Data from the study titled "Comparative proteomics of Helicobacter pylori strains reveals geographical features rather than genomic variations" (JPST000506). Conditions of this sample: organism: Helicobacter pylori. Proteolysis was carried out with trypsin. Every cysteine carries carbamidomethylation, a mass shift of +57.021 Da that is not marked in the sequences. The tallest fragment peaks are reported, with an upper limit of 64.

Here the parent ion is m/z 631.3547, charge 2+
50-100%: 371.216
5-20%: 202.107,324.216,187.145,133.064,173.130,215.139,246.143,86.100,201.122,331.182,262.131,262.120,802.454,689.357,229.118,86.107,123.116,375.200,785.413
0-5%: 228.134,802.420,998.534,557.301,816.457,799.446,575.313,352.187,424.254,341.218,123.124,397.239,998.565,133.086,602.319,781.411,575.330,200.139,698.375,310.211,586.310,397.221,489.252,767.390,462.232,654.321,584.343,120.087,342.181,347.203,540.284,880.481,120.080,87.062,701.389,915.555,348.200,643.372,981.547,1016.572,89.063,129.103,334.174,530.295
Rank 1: TVFNLNLITLN, confident, 99%
Mods: none | Share of listed intensity explained: 18% | Cleavages seen: 5 of 10 | Neutral mass: 1260.695 Da | Order not fixed by the main ion series: T1-V2, F3-N4, L7-T9, L10-N11
Assigned peaks: imm. F 120.080, a2 173.130, b2 201.122, y2-H2O 228.134, y2-NH3 229.118, y2 246.143, b4 462.232, b5-H2O 557.301, b5 575.313, b6 689.357, b7-NH3 785.413, b9-H2O 998.565, b9 1016.572